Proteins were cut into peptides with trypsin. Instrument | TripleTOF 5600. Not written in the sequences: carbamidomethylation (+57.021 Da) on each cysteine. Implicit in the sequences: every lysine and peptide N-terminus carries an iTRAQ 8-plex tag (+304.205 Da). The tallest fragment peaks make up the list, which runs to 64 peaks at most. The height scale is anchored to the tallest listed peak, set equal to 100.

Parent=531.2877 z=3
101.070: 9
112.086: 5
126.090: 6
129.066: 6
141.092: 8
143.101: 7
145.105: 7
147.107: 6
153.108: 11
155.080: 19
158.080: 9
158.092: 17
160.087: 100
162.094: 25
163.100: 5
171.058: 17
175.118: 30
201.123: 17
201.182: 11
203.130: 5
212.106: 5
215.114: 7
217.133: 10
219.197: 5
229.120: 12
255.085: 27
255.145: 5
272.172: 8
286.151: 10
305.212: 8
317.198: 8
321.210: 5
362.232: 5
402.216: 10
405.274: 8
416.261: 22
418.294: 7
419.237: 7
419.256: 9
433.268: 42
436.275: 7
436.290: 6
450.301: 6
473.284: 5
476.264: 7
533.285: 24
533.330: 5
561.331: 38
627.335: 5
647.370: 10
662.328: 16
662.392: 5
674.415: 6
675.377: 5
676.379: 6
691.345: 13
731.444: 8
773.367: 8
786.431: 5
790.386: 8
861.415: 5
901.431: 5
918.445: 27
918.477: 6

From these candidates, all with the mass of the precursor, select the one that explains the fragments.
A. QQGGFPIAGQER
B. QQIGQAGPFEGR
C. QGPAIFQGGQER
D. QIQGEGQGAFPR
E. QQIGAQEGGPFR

Candidate E.

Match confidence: confident, 99%
Ion assignments:
ion	m/z
b1	433.268
b2	561.331
y1	175.118
y9	918.445
y5	533.285
y1-17	158.092
y6	662.328
y3-17	402.216
immonium Q	101.070
y7-17	773.367
whole tag	305.212
y7	790.386
b4	731.444
a1	405.274
y3	419.237
y4	476.264
b3	674.415
y8	861.415
immonium R-17	112.086
y9-17	901.431
a2	533.330